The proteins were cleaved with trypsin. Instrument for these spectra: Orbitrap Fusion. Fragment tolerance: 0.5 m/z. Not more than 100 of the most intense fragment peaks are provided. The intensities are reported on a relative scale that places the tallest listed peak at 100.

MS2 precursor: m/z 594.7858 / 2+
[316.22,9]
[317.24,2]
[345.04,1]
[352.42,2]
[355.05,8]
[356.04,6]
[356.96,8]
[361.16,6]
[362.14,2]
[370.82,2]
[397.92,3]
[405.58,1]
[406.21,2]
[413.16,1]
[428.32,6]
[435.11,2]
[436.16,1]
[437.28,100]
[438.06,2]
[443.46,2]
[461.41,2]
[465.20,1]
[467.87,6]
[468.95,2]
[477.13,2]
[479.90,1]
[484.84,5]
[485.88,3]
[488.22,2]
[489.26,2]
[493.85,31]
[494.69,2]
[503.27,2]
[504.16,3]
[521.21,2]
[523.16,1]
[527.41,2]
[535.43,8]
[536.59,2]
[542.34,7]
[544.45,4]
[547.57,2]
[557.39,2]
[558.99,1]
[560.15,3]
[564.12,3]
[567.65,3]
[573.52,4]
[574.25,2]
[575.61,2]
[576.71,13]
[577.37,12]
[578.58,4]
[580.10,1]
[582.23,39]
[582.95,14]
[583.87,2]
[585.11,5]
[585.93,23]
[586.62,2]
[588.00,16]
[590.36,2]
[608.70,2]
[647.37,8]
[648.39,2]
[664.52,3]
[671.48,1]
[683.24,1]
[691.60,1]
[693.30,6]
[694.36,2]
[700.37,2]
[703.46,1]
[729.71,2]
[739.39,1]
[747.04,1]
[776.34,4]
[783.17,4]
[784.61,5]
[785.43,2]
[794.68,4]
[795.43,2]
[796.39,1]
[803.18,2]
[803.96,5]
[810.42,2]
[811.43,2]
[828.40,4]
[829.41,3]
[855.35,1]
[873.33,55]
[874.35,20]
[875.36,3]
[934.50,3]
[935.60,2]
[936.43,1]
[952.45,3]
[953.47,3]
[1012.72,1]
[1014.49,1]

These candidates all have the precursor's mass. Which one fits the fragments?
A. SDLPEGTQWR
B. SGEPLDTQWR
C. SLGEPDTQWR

The answer is A, SDLPEGTQWR.

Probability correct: 99%
Peak assignments: {"y7++": 437.28, "y7": 873.33, "y8++": 493.85, "precursor-H2O++": 585.93, "y7 13C": 874.35, "b3": 316.22, "y5": 647.37, "b5": 542.34, "y2": 361.16, "b8": 828.40, "y6": 776.34, "b8 13C": 829.41, "b8-H2O": 810.42, "y2 13C": 362.14, "y3": 489.26, "y5 13C": 648.39}